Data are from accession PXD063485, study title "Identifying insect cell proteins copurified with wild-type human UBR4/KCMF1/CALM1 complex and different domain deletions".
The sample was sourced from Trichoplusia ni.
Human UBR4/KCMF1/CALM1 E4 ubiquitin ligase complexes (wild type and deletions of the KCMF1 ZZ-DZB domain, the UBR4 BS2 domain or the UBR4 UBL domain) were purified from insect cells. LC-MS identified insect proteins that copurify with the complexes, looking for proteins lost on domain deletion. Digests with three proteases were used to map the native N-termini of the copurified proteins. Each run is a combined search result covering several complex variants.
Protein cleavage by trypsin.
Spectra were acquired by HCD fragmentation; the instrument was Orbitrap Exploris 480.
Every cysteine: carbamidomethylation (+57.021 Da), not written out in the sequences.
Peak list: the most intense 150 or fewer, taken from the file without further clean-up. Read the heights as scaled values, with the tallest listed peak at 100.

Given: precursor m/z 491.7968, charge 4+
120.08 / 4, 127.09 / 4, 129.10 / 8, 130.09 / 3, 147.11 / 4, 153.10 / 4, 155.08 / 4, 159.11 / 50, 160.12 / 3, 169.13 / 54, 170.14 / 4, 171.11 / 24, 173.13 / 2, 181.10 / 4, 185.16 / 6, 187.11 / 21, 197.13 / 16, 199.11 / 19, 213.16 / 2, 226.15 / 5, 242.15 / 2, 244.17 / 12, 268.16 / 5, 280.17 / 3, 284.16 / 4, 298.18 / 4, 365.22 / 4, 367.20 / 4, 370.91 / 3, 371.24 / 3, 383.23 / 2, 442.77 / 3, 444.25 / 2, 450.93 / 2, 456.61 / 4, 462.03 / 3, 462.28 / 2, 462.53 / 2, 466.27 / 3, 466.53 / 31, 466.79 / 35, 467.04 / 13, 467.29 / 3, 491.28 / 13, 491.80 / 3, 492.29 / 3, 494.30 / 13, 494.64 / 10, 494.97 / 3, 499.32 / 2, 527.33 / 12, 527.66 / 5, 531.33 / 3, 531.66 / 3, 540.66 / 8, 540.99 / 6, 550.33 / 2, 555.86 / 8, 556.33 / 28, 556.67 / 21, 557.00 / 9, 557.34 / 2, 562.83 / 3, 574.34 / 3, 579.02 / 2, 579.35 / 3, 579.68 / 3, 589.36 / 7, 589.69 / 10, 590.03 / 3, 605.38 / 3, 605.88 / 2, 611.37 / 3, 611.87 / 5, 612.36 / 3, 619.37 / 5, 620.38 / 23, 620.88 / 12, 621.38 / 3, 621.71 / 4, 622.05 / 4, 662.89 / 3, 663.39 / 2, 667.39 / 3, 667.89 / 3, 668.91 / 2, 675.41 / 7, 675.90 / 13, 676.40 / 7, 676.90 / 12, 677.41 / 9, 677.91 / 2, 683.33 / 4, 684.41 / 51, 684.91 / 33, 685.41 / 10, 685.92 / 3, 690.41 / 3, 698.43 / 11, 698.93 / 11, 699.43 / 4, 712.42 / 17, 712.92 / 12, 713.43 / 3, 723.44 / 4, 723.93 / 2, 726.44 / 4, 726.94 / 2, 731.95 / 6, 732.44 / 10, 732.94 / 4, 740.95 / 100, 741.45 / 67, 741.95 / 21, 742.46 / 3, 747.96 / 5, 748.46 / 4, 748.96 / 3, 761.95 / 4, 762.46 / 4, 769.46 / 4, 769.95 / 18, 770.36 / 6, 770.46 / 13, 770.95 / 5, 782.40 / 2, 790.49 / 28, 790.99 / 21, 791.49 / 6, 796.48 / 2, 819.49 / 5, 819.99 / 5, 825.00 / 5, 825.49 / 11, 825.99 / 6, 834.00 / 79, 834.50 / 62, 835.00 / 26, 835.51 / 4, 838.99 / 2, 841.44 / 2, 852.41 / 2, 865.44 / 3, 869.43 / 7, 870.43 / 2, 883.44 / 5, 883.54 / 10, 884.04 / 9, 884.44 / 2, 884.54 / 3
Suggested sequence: TPVSVLQELLARRGTVPK (firm)
Molecular formula: C87H154N26O25 | Error: +0.1 ppm | Explained intensity: 78% | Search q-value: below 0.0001 | Protein's organism: Trichoplusia ni | Neutral mass: 1963.158 Da
Ions assigned: 129.10 is y1-H2O | 130.09 is y1-NH3 | 147.11 is y1 | 159.11 is internal VS-CO | 160.12 is internal VS-CO isotope | 169.13 is internal PV-CO | 170.14 is internal PV-CO isotope | 171.11 is a2 | 181.10 is b2-H2O | 185.16 is internal VL-CO | 187.11 is internal VS | 197.13 is internal PV | 199.11 is b2 | 213.16 is internal VL | 226.15 is y2-H2O | 242.15 is y5-H2O++ | 244.17 is y2 | 280.17 is b3-H2O | 284.16 is internal PVS | 298.18 is b3 | 367.20 is b4-H2O | 370.91 is y10+++ | 371.24 is y10+++ isotope | 383.23 is internal PVSV | 442.77 is y8++ | 456.61 is y12+++ | 466.27 is b5-H2O | 466.53 is y17++++ | 466.79 is y17++++ isotope | 467.04 is y17++++ 2nd isotope | 467.29 is y17++++ 3rd isotope | 494.30 is y13+++ | 494.64 is y13+++ isotope | 494.97 is y13+++ 2nd isotope | 499.32 is y9++ | 527.33 is y14+++ | 527.66 is y14+++ isotope | 555.86 is y10++ | 556.33 is y15+++ | 556.67 is y15+++ isotope | 557.00 is y15+++ 2nd isotope | 557.34 is y15+++ 3rd isotope | 574.34 is b16+++ | 579.35 is b6-H2O | 589.36 is y16+++ | 589.69 is y16+++ isotope | 590.03 is y16+++ 2nd isotope | 611.37 is y11-H2O++ | 611.87 is y11-NH3++ | 620.38 is y11++ | 620.88 is y11++ isotope | 621.38 is y11++ 2nd isotope | 675.41 is y12-H2O++ | 675.90 is y12-NH3++ | 676.40 is y12-NH3++ isotope | 684.41 is y12++ | 684.91 is y12++ isotope | 685.41 is y12++ 2nd isotope | 685.92 is y12++ 3rd isotope | 723.44 is b13-H2O++ | 723.93 is b13-H2O++ isotope | 731.95 is y13-H2O++ | 732.44 is b13++ | 732.94 is b13++ isotope | 740.95 is y13++ | 741.45 is y13++ isotope | 741.95 is y13++ 2nd isotope | 742.46 is y13++ 3rd isotope | 790.49 is y14++ | 790.99 is y14++ isotope | 791.49 is y14++ 2nd isotope | 796.48 is y7-NH3 | 825.00 is y15-H2O++ | 825.49 is y15-NH3++ | 825.99 is y15-NH3++ isotope | 834.00 is y15++ | 834.50 is y15++ isotope | 835.00 is y15++ 2nd isotope | 835.51 is y15++ 3rd isotope | 883.54 is y16++ | 884.04 is y16++ isotope | 884.54 is y16++ 2nd isotope